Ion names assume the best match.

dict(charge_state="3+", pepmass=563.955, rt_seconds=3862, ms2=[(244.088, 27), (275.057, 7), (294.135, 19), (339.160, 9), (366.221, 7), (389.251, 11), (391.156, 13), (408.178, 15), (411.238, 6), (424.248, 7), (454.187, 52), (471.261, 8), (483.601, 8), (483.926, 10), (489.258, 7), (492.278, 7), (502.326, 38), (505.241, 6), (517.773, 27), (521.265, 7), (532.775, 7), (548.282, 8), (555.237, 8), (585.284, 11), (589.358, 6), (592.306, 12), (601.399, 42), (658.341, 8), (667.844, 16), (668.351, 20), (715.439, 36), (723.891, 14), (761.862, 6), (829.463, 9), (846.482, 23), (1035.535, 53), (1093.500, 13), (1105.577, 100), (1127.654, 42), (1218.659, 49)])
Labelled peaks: [(389.251, "y3"), (502.326, "y4"), (601.399, "y5"), (715.439, "y6"), (846.482, "y7"), (489.258, "y8++"), (517.773, "y9++"), (1105.577, "y10"), (1218.659, "y11"), (723.891, "y13++"), (244.088, "b2"), (585.284, "b5"), (829.463, "y7-NH3"), (658.341, "y12-H2O++"), (339.160, "b3-H2O"), (454.187, "b4-H2O")]
Proposed peptide: ENLDIAGMMNVLNKK
Match probability: 0.99
Molecular formula: C71H124N20O23S2 | Backbone bonds with an ion: 10 of 14 | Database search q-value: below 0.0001 | Neutral mass: 1688.843 Da | Order not shown by the fragments: E1-N2, L3-D4, N13-K15

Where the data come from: Digest: trypsin.